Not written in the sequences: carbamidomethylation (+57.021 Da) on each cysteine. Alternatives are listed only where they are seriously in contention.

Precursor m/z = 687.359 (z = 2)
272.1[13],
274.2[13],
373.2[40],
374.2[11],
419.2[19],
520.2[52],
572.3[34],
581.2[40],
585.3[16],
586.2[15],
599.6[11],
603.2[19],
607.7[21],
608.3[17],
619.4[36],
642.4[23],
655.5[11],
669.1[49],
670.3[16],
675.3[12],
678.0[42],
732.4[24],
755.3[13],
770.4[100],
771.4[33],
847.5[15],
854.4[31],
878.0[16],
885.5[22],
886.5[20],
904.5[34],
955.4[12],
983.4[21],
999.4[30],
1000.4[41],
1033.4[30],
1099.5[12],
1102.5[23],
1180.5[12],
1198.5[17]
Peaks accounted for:
  272.1 y2
  419.2 y3
  520.2 y4
  619.4 y5
  732.4 y6
  847.5 y7
  904.5 y8
  1033.4 y9
  581.2 y10^2+
  642.4 b6
  755.3 b7
  854.4 b8
  955.4 b9
  1102.5 b10
  678.0 parent-H2O^2+
Shortlist:
  VLQEGDIVTM(ox)PR (prob. 99%)
PTMs: oxidation on M10; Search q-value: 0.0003; Order taken from the database: V1-L2, P11-R12

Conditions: Species of origin: Canis lupus familiaris. Conditions of this sample: strain: MDCK; material: extracellular vesicles from conditioned medium; medium: MEM with 5% exosome-depleted FBS; extract: ultracentrifugation pellet, tryptic digest. Cleavage enzyme: trypsin. Instrument | LTQ Orbitrap Elite. Fragment tolerance: 0.5 m/z.